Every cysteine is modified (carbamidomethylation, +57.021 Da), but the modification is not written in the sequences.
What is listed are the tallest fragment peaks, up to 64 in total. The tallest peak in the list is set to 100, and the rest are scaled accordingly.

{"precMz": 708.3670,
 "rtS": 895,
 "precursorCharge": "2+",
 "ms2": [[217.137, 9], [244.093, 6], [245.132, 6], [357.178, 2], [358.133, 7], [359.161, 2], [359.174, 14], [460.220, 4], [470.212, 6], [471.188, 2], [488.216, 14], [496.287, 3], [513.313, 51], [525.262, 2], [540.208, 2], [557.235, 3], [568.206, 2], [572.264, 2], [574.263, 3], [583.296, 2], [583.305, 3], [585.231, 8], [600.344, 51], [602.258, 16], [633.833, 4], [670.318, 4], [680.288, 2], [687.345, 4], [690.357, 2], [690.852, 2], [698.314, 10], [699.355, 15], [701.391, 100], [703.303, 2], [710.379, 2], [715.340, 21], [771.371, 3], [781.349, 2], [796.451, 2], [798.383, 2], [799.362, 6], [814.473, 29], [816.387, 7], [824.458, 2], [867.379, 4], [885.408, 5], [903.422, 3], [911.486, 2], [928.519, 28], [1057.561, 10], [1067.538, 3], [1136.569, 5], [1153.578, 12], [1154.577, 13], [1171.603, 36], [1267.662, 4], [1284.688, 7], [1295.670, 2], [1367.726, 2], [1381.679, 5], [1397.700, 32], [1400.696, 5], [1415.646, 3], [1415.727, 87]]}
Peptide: MINENLTSPQLR
Probability: 0.99
Could also be: none
Modifications: none
Formula: C59H102N18O20S
Monoisotopic mass: 1414.7238 Da
Cleavages seen: 8 of 11
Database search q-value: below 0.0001
From protein: Type II secretion system protein E (Amuc_1586, B2ULL9)
Location: 497-508
Precursor neutral mass: 1414.719 Da
Assigned peaks: {"a2": 217.14, "internal NE": 244.09, "b2": 245.13, "internal INE": 357.18, "internal NEN": 358.13, "b3": 359.17, "a4": 460.22, "b4-NH3": 471.19, "b4": 488.22, "y4-NH3": 496.29, "y4": 513.31, "a5": 574.26, "b5-NH3": 585.23, "y5": 600.34, "b5": 602.26, "a6": 687.35, "b6-NH3": 698.31, "y6": 701.39, "b6": 715.34, "b7-H2O": 798.38, "b7-NH3": 799.36, "y7": 814.47, "b7": 816.39, "b8-H2O": 885.41, "b8": 903.42, "y8-NH3": 911.49, "y8": 928.52, "y9": 1057.56, "y10-NH3": 1154.58, "y10": 1171.60, "y11-NH3": 1267.66, "y11": 1284.69, "parent": 1415.73}

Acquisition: Organism of origin: Akkermansia muciniphila ATCC BAA-835. The sample: strain: ATCC BAA-835; treatment: monoculture; medium: BHI base medium; material: cell pellet; time: 24 h. Enzymatic digestion was performed using trypsin. Mass spectrometer: timsTOF Pro.